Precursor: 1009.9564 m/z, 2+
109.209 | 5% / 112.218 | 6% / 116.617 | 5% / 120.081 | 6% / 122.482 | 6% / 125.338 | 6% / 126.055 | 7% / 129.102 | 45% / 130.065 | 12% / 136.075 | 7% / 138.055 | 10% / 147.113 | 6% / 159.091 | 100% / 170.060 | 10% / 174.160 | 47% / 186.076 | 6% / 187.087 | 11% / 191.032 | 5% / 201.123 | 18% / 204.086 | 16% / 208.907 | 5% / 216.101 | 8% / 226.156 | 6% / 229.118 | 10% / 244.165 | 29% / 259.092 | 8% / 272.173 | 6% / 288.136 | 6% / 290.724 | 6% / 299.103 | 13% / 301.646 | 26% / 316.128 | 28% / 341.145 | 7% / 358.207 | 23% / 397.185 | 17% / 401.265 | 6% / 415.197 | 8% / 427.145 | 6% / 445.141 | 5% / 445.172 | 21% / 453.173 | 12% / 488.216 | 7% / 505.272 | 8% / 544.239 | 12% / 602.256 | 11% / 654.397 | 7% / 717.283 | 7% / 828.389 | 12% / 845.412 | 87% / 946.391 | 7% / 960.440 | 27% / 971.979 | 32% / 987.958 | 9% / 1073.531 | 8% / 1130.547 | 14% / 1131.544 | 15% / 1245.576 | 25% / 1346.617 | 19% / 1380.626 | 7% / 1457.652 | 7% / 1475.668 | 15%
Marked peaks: y1 +K at 147.113, y2 +P at 244.165, y3 +N at 358.207, y4 +F at 505.272, y7 +PNE at 845.412, y8 +D at 960.440, y9 +L at 1073.531, y10 +G at 1130.547, y11 +D at 1245.576, y12 +T at 1346.617, y13 +E at 1475.668, b2 +EV at 229.118, b3 +W at 415.197, b4 +E at 544.239, y1-H2O at 129.102, y2-H2O at 226.156, y7-NH3 at 828.389, y13-H2O at 1457.652, b3-H2O at 397.185, a2 at 201.123, int. EE at 259.092, int. WE-CO at 288.136, int. WE at 316.128, int. PNE at 341.145, int. WEE at 445.172, int. PNEF at 488.216, int. PNEFN at 602.256, immonium F at 120.081, immonium W at 159.091, y10 M+1 at 1131.544
Leading candidate: EVWEETDGLDPNEFNPK
ID confidence: 99%
Not ruled out: -
PTMs: none
Elemental formula: C89H127N21O33
Precursor mass error: +3.8 ppm
Share of listed intensity explained: 65%
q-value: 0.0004
Observed mass: 2017.898 Da

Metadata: The sample originates from Xenopus laevis. Peptides were produced with trypsin as the protease. The fragmentation method was HCD, and the measurements were made on Q Exactive HF-X.